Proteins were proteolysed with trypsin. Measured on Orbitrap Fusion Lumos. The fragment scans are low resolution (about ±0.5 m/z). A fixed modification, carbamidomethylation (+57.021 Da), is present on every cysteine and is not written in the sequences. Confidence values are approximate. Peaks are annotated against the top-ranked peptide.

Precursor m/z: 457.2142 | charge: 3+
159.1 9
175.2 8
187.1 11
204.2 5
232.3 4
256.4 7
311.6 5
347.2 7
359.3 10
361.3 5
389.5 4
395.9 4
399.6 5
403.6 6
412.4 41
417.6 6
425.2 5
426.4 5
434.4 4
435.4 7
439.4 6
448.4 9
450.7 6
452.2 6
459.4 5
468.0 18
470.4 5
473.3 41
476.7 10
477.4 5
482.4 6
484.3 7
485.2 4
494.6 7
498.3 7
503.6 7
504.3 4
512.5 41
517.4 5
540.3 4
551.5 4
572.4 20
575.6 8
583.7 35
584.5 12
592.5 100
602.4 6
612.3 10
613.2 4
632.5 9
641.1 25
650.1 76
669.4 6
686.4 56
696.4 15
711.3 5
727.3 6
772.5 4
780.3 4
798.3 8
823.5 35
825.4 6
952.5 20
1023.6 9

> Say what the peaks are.
| m/z | ion |
|---|---|
| 175.2 | y1 |
| 359.3 | y3 |
| 473.3 | y4 |
| 572.4 | y5 |
| 686.4 | y6 |
| 823.5 | y7 |
| 412.4 | y7(2+) |
| 952.5 | y8 |
| 476.7 | y8(2+) |
| 1023.6 | y9 |
| 512.5 | y9(2+) |
| 592.5 | y10(2+) |
| 650.1 | y11(2+) |
| 187.1 | b2 |
| 347.2 | b3 |
| 798.3 | b7 |
| 669.4 | y6-NH3 |
| 468.0 | y8-H2O(2+) |
| 641.1 | y11-H2O(2+) |
| 780.3 | b7-H2O |
| 159.1 | a2 |

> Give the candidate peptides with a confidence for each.
ADCAEHNVNALR
Confidence: 99%

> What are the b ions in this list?
b2, b3 and b7.

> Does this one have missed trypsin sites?
Missed sites: 0.